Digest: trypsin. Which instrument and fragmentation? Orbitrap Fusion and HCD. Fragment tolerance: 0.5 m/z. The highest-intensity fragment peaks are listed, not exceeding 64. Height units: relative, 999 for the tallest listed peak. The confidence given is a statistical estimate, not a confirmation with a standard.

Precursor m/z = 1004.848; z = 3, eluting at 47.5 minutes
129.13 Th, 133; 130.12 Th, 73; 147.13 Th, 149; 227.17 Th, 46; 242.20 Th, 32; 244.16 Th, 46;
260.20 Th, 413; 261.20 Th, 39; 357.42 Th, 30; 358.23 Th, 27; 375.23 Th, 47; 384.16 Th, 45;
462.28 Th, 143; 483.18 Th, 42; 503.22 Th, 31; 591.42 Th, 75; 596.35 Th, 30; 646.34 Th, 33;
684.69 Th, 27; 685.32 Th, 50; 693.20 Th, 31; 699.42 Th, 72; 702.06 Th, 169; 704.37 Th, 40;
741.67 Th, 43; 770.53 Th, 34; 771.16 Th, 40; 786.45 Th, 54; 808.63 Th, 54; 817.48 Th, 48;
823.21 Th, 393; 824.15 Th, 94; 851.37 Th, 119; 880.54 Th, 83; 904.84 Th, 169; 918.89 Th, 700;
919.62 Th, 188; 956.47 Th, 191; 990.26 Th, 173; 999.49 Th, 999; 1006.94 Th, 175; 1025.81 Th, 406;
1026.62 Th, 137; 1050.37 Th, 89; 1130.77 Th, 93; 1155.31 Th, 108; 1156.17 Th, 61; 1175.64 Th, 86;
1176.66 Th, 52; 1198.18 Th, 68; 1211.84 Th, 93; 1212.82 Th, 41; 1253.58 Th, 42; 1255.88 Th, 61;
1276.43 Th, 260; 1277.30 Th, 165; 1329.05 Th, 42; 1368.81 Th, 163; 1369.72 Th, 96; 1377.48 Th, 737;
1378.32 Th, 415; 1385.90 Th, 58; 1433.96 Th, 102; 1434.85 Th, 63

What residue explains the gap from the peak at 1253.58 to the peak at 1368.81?
The gap is 115.23, which matches aspartate (D), residue mass 115.03.

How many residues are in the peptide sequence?
It contains 27 residues.

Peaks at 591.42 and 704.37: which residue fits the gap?
Difference 112.95, in line with leucine or isoleucine (L/I) (residue mass 113.08).

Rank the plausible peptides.
1. SRGTTPVSKPLEDIEARPDMQLESDLK - 0.99

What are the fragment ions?
y1-18: 129.13
y1: 147.13
b2-17: 227.17
y2-18: 242.20
b2: 244.16
y2: 260.20
y3: 375.23
b4-18: 384.16
y4: 462.28
b5: 503.22
y5: 591.42
b7: 699.42
y12^2+: 702.06
y6: 704.37
b14^2+: 741.67
b8: 786.45
y14^2+: 823.21
b23^3+: 851.37
y15^2+: 880.54
y24^3+: 904.84
b17^2+: 919.62
b26^3+: 956.47
b19^2+: 1025.81
y18^2+: 1050.37
b21^2+: 1155.31
y10: 1175.64
y10 13C: 1176.66
y21-18^2+: 1198.18
b22^2+: 1211.84
b12: 1253.58
y22^2+: 1255.88
b23^2+: 1276.43
b13: 1368.81
b13 13C: 1369.72
b25^2+: 1377.48
b26^2+: 1433.96

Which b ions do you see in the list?
b2, b5, b7, b8, b12, b13, b14, b17, b19, b21, b22, b23, b25 and b26.

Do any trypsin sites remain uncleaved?
Missed cleavage count: 1; located after R2.

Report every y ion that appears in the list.
y1, y2, y3, y4, y5, y6, y10, y12, y14, y15, y18, y22 and y24.

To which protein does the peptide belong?
Supervillin (Svil, Q8K4L3), residues 1196 to 1222.